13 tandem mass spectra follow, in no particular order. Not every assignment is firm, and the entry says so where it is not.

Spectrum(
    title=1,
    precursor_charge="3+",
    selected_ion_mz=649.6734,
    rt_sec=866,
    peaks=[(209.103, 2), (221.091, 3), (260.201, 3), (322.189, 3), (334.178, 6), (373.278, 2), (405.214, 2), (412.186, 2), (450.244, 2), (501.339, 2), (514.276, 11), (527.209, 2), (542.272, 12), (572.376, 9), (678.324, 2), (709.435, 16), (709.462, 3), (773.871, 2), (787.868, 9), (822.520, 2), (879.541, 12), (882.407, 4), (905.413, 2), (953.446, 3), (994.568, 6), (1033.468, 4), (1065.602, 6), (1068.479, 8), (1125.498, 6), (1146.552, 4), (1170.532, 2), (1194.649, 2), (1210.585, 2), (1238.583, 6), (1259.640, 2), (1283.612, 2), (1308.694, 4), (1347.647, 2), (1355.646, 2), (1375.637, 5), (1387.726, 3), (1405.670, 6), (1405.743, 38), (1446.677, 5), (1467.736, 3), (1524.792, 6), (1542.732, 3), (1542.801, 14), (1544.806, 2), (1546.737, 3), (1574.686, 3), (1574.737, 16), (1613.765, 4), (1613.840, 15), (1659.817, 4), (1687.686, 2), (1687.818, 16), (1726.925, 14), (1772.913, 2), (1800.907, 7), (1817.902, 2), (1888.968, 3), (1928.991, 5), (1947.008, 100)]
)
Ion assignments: [(373.278, "y3"), (501.339, "y4"), (572.376, "y5"), (709.435, "y6"), (822.520, "y7"), (879.541, "y8"), (994.568, "y9"), (1065.602, "y10"), (1194.649, "y11"), (1308.694, "y12"), (1405.743, "y13"), (1542.801, "y14"), (1613.840, "y15"), (1726.925, "y16"), (221.091, "b2"), (334.178, "b3"), (405.214, "b4"), (542.272, "b5"), (882.407, "b8"), (953.446, "b9"), (1068.479, "b10"), (1125.498, "b11"), (1238.583, "b12"), (1375.637, "b13"), (1446.677, "b14"), (1574.737, "b15"), (787.868, "b15 2+"), (1687.818, "b16"), (1800.907, "b17"), (1387.726, "y13-H2O"), (1524.792, "y14-H2O"), (514.276, "a5"), (1210.585, "a12"), (1347.647, "a13"), (1546.737, "a15"), (1659.817, "a16"), (1772.913, "a17"), (1947.008, "prec"), (209.103, "int AH"), (322.189, "int IAH"), (450.244, "int LHAQ"), (527.209, "int PNEAD")]
Peptide call: GYIAHPNEADGLHAQLLK
How sure: confident, 99%

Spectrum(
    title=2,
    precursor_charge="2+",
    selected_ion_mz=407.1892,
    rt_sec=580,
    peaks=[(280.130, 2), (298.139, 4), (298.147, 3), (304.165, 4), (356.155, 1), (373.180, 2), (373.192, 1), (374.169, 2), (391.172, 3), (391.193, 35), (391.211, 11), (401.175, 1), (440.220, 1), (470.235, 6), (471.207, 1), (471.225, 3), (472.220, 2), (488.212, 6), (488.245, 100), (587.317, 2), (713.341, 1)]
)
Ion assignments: [(304.165, "y2"), (391.193, "y3"), (488.245, "y4"), (587.317, "y5"), (373.180, "y3-H2O"), (374.169, "y3-NH3"), (470.235, "y4-H2O"), (471.225, "y4-NH3"), (298.139, "a3")]
Peptide call: ED(-18.01)VPSER
How sure: tentative, 55%
Alternative assignments: E(-18.01)DVPSER - doubtful, 35%
The fragments leave the site open.

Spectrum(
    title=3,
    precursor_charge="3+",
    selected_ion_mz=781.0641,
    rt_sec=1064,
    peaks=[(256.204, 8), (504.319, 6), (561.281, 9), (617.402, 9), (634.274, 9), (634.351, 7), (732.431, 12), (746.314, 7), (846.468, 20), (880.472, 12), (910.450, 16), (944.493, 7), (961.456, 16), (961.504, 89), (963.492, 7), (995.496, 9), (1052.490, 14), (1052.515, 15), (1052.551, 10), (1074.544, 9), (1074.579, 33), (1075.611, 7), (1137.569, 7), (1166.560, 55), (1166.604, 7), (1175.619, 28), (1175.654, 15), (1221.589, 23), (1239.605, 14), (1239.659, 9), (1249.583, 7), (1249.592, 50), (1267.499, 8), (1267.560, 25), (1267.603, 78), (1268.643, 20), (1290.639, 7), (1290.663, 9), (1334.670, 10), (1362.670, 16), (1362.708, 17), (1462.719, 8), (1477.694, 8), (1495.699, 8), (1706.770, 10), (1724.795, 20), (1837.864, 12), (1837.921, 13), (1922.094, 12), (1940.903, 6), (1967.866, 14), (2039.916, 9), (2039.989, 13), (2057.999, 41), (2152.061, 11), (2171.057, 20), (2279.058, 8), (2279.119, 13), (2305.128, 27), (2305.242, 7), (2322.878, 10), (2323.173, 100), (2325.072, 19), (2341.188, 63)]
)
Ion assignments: [(846.468, "y9"), (961.504, "y10"), (1074.579, "y11"), (1175.619, "y12"), (1290.663, "y13"), (1267.603, "b10"), (1495.699, "b12"), (1249.583, "b10-H2O"), (1362.670, "b11-H2O"), (1477.694, "b12-H2O")]
Peptide call: IAE(+57.02)EFYQLDTIDATVNLGGSK
How sure: doubtful, 10%
Alternative assignments: IAEE(+57.02)FYQLDTIDATVNLGGSK - doubtful, 10%; (+57.02)-IAEEFYQLDTIDATVNLGGSK - doubtful, 10%; none of these - leaning, 70%
The fragments leave the site open.

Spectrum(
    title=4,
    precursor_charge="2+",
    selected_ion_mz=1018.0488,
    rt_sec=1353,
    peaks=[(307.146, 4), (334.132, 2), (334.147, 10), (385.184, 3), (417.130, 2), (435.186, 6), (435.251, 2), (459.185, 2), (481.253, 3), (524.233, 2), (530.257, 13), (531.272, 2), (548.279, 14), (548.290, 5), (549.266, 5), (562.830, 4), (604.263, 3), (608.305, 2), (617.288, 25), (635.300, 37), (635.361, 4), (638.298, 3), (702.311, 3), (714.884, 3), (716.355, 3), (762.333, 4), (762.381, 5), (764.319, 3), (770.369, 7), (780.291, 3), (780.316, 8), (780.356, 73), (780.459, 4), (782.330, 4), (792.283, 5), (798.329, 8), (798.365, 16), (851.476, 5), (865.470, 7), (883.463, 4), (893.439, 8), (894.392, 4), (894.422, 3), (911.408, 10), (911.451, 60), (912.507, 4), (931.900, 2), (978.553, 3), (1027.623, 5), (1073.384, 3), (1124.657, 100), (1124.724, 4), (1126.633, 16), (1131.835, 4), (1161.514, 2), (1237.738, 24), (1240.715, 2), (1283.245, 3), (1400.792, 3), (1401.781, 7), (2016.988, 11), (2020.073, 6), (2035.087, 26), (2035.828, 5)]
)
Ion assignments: [(1124.657, "y10"), (562.830, "y10 2+"), (1237.738, "y11"), (1400.792, "y12"), (851.476, "y15 2+"), (435.186, "b3"), (548.279, "b4"), (635.300, "b5"), (798.365, "b6"), (911.451, "b7"), (530.257, "b4-H2O"), (617.288, "b5-H2O"), (780.356, "b6-H2O"), (893.439, "b7-H2O"), (770.369, "a6"), (2035.087, "prec")]
Peptide call: (+57.02)-FETLSYLPPLTVEDLLK
How sure: doubtful, 35%
Alternative assignments: none of these - leaning, 65%

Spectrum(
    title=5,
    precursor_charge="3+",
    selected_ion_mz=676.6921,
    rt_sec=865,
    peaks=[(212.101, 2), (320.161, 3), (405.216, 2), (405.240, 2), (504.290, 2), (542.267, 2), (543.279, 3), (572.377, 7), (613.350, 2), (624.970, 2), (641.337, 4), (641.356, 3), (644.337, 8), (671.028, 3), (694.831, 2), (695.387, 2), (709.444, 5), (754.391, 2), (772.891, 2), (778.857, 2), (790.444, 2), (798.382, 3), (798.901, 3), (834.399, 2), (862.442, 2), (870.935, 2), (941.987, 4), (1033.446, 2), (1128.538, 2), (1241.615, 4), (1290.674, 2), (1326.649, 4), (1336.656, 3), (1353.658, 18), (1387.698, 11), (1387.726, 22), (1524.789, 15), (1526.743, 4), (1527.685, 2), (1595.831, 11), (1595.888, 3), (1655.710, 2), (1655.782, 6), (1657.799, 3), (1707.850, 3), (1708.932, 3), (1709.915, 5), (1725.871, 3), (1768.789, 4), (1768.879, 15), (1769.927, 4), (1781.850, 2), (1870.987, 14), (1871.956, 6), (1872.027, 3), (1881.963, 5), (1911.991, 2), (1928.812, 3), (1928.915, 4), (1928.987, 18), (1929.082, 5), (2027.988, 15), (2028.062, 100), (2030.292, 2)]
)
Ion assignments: [(572.377, "y5"), (709.444, "y6"), (1290.674, "y12"), (1387.726, "y13"), (1524.789, "y14"), (1595.831, "y15"), (1708.932, "y16"), (1871.956, "y17"), (1928.987, "y18"), (320.161, "b3"), (504.290, "b5"), (641.337, "b6"), (1655.782, "b16"), (1768.879, "b17"), (1881.963, "b18"), (754.391, "y14-NH3 2+"), (1911.991, "y18-NH3"), (613.350, "a6"), (671.028, "prec-NH3 3+"), (2028.062, "prec"), (405.216, "int GYIA")]
Peptide call: VGYIAHPNEAD(-18.01)GLHAQLLK
How sure: tentative, 50%
Alternative assignments: VGYIAHPNE(-18.01)ADGLHAQLLK - doubtful, 35%; none of these - doubtful, 15%
The fragments leave the site open.

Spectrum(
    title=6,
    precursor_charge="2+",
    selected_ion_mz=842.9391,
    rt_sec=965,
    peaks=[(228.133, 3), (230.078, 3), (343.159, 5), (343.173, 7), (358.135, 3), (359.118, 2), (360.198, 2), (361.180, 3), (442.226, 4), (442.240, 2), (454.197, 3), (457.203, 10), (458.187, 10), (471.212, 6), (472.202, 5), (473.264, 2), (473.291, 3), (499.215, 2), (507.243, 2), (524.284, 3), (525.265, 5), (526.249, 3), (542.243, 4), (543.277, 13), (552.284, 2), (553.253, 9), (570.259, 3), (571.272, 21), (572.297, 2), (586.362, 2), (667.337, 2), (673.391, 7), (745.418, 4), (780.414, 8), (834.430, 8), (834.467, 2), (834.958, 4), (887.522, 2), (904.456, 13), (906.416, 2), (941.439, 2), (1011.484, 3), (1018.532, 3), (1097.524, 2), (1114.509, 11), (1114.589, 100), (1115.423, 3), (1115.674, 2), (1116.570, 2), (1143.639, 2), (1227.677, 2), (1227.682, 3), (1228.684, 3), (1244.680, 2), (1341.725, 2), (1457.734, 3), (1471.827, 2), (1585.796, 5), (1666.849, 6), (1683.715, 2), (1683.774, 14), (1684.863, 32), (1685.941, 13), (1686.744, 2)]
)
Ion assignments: [(360.198, "y3"), (473.291, "y4"), (586.362, "y5"), (673.391, "y6"), (904.456, "y8"), (1114.589, "y10"), (1227.682, "y11"), (1457.734, "y13"), (1585.796, "y14"), (228.133, "b2"), (343.159, "b3"), (458.187, "b4"), (571.272, "b5"), (941.439, "b8"), (343.173, "y3-NH3"), (553.253, "b5-H2O"), (543.277, "a5"), (834.430, "prec-NH3 2+"), (1684.863, "prec"), (359.118, "int QDN(+0.98)"), (472.202, "int QDN(+0.98)I"), (1228.684, "y11 13C")]
Peptide call: VQDN(+0.98)IPIC(+57.02)ASIIGQR
How sure: leaning, 80%
Alternative assignments: VQDNIPIC(+57.02)ASIIGQR as its M+1 isotope - doubtful, 15%
A deamidated peptide is hard to tell from a heavier isotope of the unmodified one.

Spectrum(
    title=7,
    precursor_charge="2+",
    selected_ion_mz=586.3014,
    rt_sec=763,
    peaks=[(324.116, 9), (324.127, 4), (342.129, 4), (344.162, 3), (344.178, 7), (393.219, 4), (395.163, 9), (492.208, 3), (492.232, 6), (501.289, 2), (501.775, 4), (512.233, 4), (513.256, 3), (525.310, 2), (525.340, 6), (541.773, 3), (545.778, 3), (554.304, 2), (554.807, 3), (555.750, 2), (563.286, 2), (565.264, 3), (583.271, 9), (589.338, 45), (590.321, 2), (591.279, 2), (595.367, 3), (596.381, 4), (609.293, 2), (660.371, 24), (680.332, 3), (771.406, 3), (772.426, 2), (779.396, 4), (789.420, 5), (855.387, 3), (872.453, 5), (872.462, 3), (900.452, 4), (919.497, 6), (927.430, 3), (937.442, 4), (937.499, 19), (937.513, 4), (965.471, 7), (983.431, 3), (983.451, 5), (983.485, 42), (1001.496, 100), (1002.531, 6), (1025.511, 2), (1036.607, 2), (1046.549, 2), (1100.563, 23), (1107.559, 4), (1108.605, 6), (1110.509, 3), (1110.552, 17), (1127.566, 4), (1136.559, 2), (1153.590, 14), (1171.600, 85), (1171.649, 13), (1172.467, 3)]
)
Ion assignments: [(393.219, "y3"), (589.338, "y5"), (660.371, "y6"), (789.420, "y7"), (872.453, "y8"), (1001.496, "y9"), (1100.563, "y10"), (512.233, "b5"), (583.271, "b6"), (680.332, "b7"), (779.396, "b8"), (1025.511, "b10"), (525.340, "y5-CH4SO"), (771.406, "y7-H2O"), (937.499, "y9-CH4SO"), (983.485, "y9-H2O"), (541.773, "y10-H2O 2+"), (565.264, "b6-H2O"), (554.304, "prec-CH4SO 2+"), (1171.600, "prec"), (324.116, "int ET(-18.01)E-H2O"), (342.129, "int ET(-18.01)E"), (344.162, "int PVM(+15.99)"), (554.807, "prec-CH4SO 2+ 13C")]
Peptide call: AVET(-18.01)EAPVM(+15.99)VK
How sure: leaning, 80%
Alternative assignments: AVE(-18.01)TEAPVM(+15.99)VK - doubtful, 10%
The fragments leave the site open.

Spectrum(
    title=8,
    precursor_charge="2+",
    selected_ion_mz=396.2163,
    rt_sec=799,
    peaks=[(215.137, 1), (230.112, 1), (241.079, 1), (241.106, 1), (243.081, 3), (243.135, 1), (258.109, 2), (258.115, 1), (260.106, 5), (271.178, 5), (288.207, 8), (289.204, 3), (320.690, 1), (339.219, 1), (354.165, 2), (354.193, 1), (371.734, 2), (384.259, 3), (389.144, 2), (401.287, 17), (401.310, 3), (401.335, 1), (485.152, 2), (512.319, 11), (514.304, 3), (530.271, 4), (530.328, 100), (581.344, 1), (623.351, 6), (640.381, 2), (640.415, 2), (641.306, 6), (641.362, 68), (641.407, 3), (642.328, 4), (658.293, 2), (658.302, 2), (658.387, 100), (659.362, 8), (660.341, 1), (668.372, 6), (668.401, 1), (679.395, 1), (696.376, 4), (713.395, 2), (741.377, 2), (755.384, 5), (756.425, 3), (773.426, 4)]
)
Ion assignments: [(401.287, "y3"), (530.328, "y4"), (658.387, "y6"), (260.106, "b3"), (271.178, "y2-NH3"), (384.259, "y3-NH3"), (512.319, "y4-H2O"), (640.381, "y6-H2O"), (641.362, "y6-NH3"), (320.690, "y6-H2O 2+"), (215.137, "int EL-CO"), (243.135, "int EL"), (258.109, "int AGE")]
Peptide call: MAGELLR as its M+2 isotope
How sure: fairly confident, 95%

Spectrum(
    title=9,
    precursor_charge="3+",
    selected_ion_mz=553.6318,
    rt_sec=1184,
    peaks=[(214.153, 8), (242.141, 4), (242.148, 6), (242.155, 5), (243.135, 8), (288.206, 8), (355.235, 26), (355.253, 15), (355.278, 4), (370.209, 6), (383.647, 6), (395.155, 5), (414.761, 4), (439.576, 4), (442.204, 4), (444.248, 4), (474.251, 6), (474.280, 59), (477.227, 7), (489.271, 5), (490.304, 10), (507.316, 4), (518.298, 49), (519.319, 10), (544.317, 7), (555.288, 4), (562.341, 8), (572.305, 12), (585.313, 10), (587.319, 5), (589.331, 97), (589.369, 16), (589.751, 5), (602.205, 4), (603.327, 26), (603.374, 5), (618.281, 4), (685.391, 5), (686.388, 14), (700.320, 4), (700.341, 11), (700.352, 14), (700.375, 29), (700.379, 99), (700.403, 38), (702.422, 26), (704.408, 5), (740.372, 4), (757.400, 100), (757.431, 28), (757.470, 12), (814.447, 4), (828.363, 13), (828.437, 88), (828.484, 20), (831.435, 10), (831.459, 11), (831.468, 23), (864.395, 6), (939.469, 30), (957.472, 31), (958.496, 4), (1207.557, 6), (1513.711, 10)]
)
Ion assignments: [(288.206, "y2"), (474.280, "y3"), (603.327, "y4"), (700.379, "y5"), (757.400, "y6"), (828.437, "y7"), (957.472, "y8"), (242.148, "b2"), (355.235, "b3"), (518.298, "b4"), (589.331, "b5"), (702.422, "b6"), (831.459, "b7"), (585.313, "y4-H2O"), (740.372, "y6-NH3"), (939.469, "y8-H2O"), (700.375, "y12-H2O 2+"), (214.153, "a2"), (490.304, "a4"), (243.135, "int LE")]
Peptide call: (+57.02)-LALYALEAGPEWIR
How sure: leaning, 75%
Alternative assignments: none of these - doubtful, 25%

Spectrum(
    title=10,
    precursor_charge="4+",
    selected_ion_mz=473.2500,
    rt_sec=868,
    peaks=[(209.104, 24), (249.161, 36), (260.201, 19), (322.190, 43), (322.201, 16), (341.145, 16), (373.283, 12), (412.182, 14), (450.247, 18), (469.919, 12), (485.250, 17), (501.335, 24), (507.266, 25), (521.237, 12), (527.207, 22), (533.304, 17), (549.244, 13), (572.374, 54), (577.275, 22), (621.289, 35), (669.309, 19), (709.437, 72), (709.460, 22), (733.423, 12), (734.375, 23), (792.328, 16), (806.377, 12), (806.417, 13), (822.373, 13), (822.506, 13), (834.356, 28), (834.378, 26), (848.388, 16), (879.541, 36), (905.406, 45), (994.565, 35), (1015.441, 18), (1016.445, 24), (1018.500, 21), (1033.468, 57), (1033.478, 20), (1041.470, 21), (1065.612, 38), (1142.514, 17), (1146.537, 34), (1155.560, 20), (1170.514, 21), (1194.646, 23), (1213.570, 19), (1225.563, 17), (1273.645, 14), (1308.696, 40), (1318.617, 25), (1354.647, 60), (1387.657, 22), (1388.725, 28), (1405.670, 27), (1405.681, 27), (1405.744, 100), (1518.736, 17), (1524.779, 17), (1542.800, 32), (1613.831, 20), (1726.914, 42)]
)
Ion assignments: [(260.201, "y2"), (373.283, "y3"), (501.335, "y4"), (572.374, "y5"), (709.437, "y6"), (822.506, "y7"), (879.541, "y8"), (994.565, "y9"), (1065.612, "y10"), (533.304, "y10 2+"), (1194.646, "y11"), (1308.696, "y12"), (1405.744, "y13"), (1542.800, "y14"), (1613.831, "y15"), (1726.914, "y16"), (485.250, "b4"), (1318.617, "b12"), (1388.725, "y13-NH3"), (1524.779, "y14-H2O"), (249.161, "a2"), (209.104, "int AH"), (322.190, "int IAH"), (341.145, "int PNE"), (412.182, "int PNEA"), (450.247, "int LHAQ"), (527.207, "int PNEAD")]
Peptide call: YIAHPNEADGLHAQLLK
How sure: confident, 99%

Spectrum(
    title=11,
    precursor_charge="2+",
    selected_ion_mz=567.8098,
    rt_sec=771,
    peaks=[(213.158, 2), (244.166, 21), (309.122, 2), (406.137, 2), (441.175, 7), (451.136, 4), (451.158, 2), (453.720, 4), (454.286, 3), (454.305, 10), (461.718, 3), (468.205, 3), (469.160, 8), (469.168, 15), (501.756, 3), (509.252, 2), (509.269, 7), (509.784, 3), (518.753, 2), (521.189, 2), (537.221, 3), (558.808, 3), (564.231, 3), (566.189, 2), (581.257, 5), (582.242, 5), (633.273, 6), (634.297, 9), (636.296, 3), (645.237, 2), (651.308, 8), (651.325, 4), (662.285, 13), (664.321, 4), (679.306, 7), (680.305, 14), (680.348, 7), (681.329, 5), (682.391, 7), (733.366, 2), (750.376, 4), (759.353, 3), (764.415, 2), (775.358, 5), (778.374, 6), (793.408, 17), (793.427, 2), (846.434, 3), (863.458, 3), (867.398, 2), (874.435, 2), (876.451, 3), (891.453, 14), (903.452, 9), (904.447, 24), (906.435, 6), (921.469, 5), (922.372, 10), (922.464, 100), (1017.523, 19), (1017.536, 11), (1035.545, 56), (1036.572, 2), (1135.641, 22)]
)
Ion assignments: [(244.166, "y2"), (454.305, "y4"), (682.391, "y6"), (922.464, "y8"), (1035.545, "y9"), (213.158, "b2"), (681.329, "b6"), (778.374, "b7"), (891.453, "b8"), (793.427, "y7-H2O"), (904.447, "y8-H2O"), (1017.536, "y9-H2O"), (509.269, "y9-H2O 2+"), (874.435, "b8-NH3"), (750.376, "a7"), (863.458, "a8"), (558.808, "prec-H2O 2+"), (469.168, "int Q(-17.03)ENN")]
Peptide call: VLQ(-17.03)ENNPIPK
How sure: leaning, 65%
Alternative assignments: none of these - doubtful, 35%

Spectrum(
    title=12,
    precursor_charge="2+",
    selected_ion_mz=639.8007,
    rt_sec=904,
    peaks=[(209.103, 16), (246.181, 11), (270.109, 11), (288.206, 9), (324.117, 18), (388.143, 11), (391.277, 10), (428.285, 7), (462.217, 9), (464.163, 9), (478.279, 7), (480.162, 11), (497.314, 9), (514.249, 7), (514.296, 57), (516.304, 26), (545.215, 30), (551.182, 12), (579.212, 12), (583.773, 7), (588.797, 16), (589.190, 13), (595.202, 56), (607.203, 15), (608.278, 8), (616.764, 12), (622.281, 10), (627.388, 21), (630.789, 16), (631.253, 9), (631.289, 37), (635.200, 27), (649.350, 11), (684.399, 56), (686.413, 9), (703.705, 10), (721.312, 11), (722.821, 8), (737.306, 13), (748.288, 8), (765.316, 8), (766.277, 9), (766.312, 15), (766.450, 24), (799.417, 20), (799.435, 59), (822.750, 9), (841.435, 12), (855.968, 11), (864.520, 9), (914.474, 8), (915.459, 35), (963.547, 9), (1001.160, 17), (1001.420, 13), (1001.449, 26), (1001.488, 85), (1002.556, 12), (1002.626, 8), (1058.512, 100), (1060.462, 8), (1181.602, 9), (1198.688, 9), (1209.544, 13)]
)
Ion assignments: -
Peptide call: not identified

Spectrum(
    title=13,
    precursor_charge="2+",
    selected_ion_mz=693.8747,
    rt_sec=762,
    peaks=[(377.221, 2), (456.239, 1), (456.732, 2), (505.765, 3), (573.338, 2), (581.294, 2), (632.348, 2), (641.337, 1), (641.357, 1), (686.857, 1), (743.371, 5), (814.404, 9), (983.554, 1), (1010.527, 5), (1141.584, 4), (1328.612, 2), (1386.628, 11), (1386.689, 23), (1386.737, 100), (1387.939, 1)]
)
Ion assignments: [(377.221, "y3"), (573.338, "y5"), (743.371, "b6"), (814.404, "b7"), (456.239, "b8 2+"), (1010.527, "b9"), (505.765, "b9 2+"), (1141.584, "b10"), (1386.737, "prec")]
Peptide call: RAVETE(+57.02)APVMVK
How sure: doubtful, 15%
Alternative assignments: RAVE(+57.02)TEAPVMVK - doubtful, 10%; (+57.02)-RAVETEAPVMVK - doubtful, 10%; none of these - leaning, 65%
The fragments leave the site open.

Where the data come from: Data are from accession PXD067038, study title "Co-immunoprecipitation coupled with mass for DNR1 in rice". The sample was sourced from Oryza sativa. The study seeks protein interactors of DNR1, a rice factor regulating nitrogen use efficiency. DNR1-Flag was immunoprecipitated from transgenic rice lines and co-purified proteins were identified by mass spectrometry. Sample details: strain: Zhonghua 11; genotype: pAct::DNR1-Flag transgenic; treatment: anti-Flag co-immunoprecipitation of DNR1-Flag; extract: anti-Flag immunoprecipitate, gel band. The protein sample was treated with trypsin for digestion. Peptides were fragmented with CID and the spectra were recorded on autoflex.